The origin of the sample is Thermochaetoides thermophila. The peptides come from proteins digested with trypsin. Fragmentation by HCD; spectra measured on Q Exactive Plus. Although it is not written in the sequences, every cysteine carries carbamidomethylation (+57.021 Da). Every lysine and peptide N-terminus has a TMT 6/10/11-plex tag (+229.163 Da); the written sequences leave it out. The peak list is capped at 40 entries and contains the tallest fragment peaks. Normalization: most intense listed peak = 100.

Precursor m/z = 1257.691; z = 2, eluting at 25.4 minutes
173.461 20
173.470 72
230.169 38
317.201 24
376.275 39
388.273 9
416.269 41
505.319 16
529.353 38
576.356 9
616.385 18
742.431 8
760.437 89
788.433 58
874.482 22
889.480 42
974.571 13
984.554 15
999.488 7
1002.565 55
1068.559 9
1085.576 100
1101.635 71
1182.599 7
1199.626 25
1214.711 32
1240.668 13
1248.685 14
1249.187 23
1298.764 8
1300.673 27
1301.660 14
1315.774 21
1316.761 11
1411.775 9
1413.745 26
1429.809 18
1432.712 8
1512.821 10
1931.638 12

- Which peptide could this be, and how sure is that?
  SVLSGDTLVLTNPNNPSAEK
Assignment confidence: near certain
Alternative assignments: none found

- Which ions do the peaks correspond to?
  cleaved tag = 230.169; b1 = 317.201; y1 = 376.275; a2 = 388.273; b2 = 416.269; y2 = 505.319; b3 = 529.353; y3 = 576.356; b4 = 616.385; y5-H2O = 742.431; y5 = 760.437; b6 = 788.433; y6 = 874.482; b7 = 889.480; a8 = 974.571; b8-H2O = 984.554; b8 = 1002.565; y8-NH3 = 1068.559; y8 = 1085.576; b9 = 1101.635; y9-NH3 = 1182.599; y9 = 1199.626; b10 = 1214.711; p-H2O++ = 1248.685; p-NH3++ = 1249.187; y10 = 1300.673; b11 = 1315.774; y11 = 1413.745; b12 = 1429.809; y12 = 1512.821

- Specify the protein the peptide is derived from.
  Probable endonuclease LCL3 (CTHT_0013430, G0S1F7, Chaetomium thermophilum), residues 11 to 30.

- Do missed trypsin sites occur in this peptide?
  The peptide contains none.

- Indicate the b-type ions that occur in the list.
  b1, b2, b3, b4, b6, b7, b8, b9, b10, b11 and b12.

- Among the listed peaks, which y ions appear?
  y1, y2, y3, y5, y6, y8, y9, y10, y11 and y12.